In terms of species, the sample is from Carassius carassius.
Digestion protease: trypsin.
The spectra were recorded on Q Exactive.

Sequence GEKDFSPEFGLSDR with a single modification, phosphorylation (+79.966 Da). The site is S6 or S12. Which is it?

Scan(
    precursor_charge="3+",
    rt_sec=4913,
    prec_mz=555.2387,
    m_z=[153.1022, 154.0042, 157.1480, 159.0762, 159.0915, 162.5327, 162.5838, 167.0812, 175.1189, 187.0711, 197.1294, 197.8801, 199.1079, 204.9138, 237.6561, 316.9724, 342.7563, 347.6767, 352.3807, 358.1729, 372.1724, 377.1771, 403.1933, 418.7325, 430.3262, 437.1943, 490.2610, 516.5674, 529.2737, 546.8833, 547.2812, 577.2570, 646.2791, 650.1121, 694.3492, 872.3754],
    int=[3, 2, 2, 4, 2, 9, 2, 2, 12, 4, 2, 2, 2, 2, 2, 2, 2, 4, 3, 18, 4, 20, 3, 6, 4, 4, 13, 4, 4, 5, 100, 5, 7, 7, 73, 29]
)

ion(s): y3 at 377.1771, y5 at 547.2812 and y6 at 694.3492 | fits: S6 | does not fit: S12. The modification is on S6: GEKDFS(+79.97)PEFGLSDR.

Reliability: very strong, 99%
Labelled peaks:
- y1, 175.12
- y3, 377.18
- y4, 490.26
- y5, 547.28
- y6, 694.35
- y6++, 347.68
- b2, 187.07
- b5, 577.26
- y5-H2O, 529.27
- y7-H2O++, 403.19
- b6-H3PO4, 646.28
- b7-H3PO4++, 372.17
- b8-H3PO4, 872.38
- a2, 159.08